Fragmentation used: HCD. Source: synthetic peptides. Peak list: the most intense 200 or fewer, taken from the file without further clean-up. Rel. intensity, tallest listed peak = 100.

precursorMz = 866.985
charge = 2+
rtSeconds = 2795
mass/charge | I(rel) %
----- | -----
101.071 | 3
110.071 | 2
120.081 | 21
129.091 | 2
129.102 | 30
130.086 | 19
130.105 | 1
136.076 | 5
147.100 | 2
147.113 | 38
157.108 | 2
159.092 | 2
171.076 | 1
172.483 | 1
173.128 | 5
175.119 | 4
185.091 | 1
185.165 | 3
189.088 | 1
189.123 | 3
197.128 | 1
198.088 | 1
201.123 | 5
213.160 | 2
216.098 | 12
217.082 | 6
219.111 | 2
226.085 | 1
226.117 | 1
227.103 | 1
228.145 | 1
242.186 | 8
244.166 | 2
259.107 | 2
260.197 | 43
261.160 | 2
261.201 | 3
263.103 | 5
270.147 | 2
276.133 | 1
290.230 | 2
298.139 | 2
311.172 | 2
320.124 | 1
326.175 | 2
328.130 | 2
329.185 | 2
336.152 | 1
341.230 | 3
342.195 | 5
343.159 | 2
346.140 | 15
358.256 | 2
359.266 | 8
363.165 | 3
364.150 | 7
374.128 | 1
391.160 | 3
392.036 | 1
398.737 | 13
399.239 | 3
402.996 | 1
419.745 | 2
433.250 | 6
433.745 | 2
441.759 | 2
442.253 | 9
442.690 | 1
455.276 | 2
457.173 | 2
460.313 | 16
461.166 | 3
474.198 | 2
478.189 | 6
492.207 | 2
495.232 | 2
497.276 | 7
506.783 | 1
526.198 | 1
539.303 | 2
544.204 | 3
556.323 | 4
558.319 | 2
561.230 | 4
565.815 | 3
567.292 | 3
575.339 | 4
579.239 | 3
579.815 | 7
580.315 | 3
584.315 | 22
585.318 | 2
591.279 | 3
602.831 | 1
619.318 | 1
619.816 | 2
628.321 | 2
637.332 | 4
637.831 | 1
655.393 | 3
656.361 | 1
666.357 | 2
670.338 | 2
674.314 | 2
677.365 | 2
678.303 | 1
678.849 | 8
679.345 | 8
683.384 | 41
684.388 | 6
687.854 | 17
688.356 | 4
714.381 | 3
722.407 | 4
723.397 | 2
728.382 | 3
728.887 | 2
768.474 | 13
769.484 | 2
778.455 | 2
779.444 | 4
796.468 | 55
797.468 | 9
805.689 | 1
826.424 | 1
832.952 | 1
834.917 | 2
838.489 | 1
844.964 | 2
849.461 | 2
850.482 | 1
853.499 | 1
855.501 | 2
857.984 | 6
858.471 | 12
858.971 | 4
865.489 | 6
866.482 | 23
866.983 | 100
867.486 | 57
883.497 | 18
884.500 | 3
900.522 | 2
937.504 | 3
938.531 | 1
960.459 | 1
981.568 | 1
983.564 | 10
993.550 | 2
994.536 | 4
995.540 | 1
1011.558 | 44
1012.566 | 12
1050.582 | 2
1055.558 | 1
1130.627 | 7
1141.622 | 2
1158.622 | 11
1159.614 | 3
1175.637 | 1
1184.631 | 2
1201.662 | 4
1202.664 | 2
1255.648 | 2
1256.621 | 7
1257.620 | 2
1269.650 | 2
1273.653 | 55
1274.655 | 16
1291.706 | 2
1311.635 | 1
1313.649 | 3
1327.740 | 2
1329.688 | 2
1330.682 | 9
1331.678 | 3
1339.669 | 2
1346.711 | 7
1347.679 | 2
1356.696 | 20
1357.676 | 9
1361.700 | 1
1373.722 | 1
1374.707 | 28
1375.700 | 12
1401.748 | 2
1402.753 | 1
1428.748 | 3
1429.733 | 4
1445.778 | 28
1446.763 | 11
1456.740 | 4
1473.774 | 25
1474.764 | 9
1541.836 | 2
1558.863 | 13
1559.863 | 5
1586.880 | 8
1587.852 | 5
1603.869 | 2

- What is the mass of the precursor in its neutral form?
  Result 1731.955 Da; calc: (m/z − 1.00728) × 2.

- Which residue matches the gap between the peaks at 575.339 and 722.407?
  The gap is 147.068, which matches phenylalanine (F), residue mass 147.068.

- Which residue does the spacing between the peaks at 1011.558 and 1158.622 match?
  The distance between the peaks is 147.064, which fits the residue mass of phenylalanine (F), 147.068.

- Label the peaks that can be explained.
  101.071: Q immonium, 120.081: F immonium, 129.102: y1-H2O, 130.086: y1-NH3, 130.105: y1-H2O iso1, 147.113: y1, 173.128: internal LS-CO, 185.165: internal VL-CO, 189.088: internal DT-CO, 198.088: internal SQ-H2O, 201.123: internal LS, 213.160: internal VL, 216.098: internal SQ, 217.082: internal DT, 228.145: b2, 242.186: y2-H2O, 260.197: y2, 261.201: y2 iso1, 263.103: internal FD, 276.133: internal QF, 311.172: internal LSQ-H2O, 329.185: internal LSQ, 341.230: b3, 343.159: internal NEV, 346.140: internal FDT-H2O, 359.266: y3, 363.165: internal SQF, 364.150: internal FDT, 391.160: internal QFD, 398.737: b7^2+, 399.239: b7^2+ iso1, 433.250: b8-H2O^2+, 433.745: b8-NH3^2+, 442.253: b8^2+, 455.276: b4, 460.313: y4, 492.207: internal QFDT, 497.276: b9-H2O^2+, 556.323: a5, 558.319: y5-NH3, 567.292: b5-NH3, 575.339: y5, 579.815: b10^2+, 580.315: b10^2+ iso1, 584.315: b5, 585.318: b5 iso1, 628.321: b11-H2O^2+, 637.332: b11^2+, 637.831: b11^2+ iso1, 655.393: a6, 666.357: b6-NH3, 678.849: b12-H2O^2+, 679.345: b12-NH3^2+, 683.384: b6, 684.388: b6 iso1, 687.854: b12^2+, 688.356: b12^2+ iso1, 722.407: y6, 728.382: b13-H2O^2+, 728.887: b13-H2O^2+ iso1, 768.474: a7, 769.484: a7 iso1, 778.455: b7-H2O, 779.444: b7-NH3, 796.468: b7, 797.468: b7 iso1, 855.501: a8, 857.984: precursor-H2O^2+, 858.471: precursor-NH3^2+, 858.971: precursor-NH3^2+ iso1, 866.983: precursor^2+, 867.486: precursor^2+ iso1, 883.497: b8, 884.500: b8 iso1, 937.504: y8, 983.564: a9, 993.550: b9-H2O, 994.536: b9-NH3, 995.540: b9-NH3 iso1, 1011.558: b9, 1012.566: b9 iso1, 1050.582: y9, 1130.627: a10, 1158.622: b10, 1255.648: b11-H2O, 1256.621: b11-NH3, 1257.620: b11-NH3 iso1, 1273.653: b11, 1274.655: b11 iso1, 1346.711: a12, 1356.696: b12-H2O, 1357.676: b12-NH3, 1374.707: b12, 1375.700: b12 iso1, 1445.778: a13, 1456.740: b13-NH3, 1473.774: b13

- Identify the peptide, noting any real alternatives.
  {"RAINEVLSQFDTVIK": 0.99}

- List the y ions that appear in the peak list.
  y1, y2, y3, y4, y5, y6, y8 and y9.

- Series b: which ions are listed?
  b2, b3, b4, b5, b6, b7, b8, b9, b10, b11, b12 and b13.